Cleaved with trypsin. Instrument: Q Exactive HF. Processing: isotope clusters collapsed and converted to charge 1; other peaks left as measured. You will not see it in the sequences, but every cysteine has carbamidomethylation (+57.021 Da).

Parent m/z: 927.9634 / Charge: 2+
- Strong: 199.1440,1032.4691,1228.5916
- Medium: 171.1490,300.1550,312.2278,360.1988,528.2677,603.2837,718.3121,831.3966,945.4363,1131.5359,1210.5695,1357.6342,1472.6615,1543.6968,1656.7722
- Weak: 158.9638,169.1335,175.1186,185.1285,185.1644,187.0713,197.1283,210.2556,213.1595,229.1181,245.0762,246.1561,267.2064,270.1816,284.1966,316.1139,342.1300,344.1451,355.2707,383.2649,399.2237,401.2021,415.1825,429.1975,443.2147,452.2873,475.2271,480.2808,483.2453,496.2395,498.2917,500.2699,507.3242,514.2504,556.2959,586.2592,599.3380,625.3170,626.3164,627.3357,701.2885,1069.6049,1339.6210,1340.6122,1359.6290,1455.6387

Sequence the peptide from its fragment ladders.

Precursor: m/z 927.9634; charge: 2+; neutral mass: 1853.912 Da.

y ladder from the C-terminus, baseline water + proton = 19.018:
y1 175.1186: +156.1008 = R
y2 246.1561: +71.0375 = A
y3 360.1988: +114.0427 = N
y4 475.2271: +115.0283 = D
y5 603.2837: +128.0566 = Q
y6 718.3121: +115.0284 = D
y7 831.3966: +113.0845 = L/I
y8 945.4363: +114.0397 = N
y9 1032.4691: +87.0328 = S
y10 1131.5359: +99.0668 = V
y11 1228.5916: +97.0557 = P
y12 1357.6342: +129.0426 = E
y13 1472.6615: +115.0273 = D
y14 1543.6968: +71.0353 = A
y15 1656.7722: +113.0754 = L/I
From: last y ion; to: whole peptide (MH+); difference: 198.15 = tentatively V + V

b-ion series, N-terminus onward, starting at 1.007 (a proton):
b2 199.1440: +198.1367 = tentatively V + V
b3 312.2278: +113.0838 = L/I
b4 383.2649: +71.0371 = A
b5 498.2917: +115.0268 = D
b6 627.3357: +129.0440 = E

The steps fix [198.1367]LADEPVSNLDQDNAR, where a mass stands for residues that they leave open. Mass does not tell L from I, so L stands for either.

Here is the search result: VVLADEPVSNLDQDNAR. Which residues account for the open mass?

198.1367 = VV (calculated 198.137)
Whole peptide: calculated 1853.912 Da, measured 1853.912.

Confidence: 0.99
Annotation: 169.13 int(PV-CO), 171.15 a2, 175.12 y1, 185.13 int(LA), 185.16 int(VL-CO), 187.07 int(AD), 197.13 int(PV), 199.14 b2, 213.16 int(VL), 229.12 int(LD), 245.08 int(DE), 246.16 y2, 284.20 int(VLA), 300.16 int(LAD), 312.23 b3, 316.11 int(ADE), 342.13 int(DEP), 355.27 a4, 360.20 y3, 383.26 b4, 399.22 int(VLAD), 429.20 int(LADE), 475.23 y4, 480.28 b5-H2O, 498.29 b5, 586.26 y5-NH3, 599.34 a6, 603.28 y5, 626.32 int(PVSNLD), 627.34 b6, 701.29 y6-NH3, 718.31 y6, 831.40 y7, 945.44 y8, 1032.47 y9, 1131.54 y10, 1210.57 y11-H2O, 1228.59 y11, 1339.62 y12-H2O, 1340.61 y12-NH3, 1357.63 y12, 1455.64 y13-NH3, 1472.66 y13, 1543.70 y14, 1656.77 y15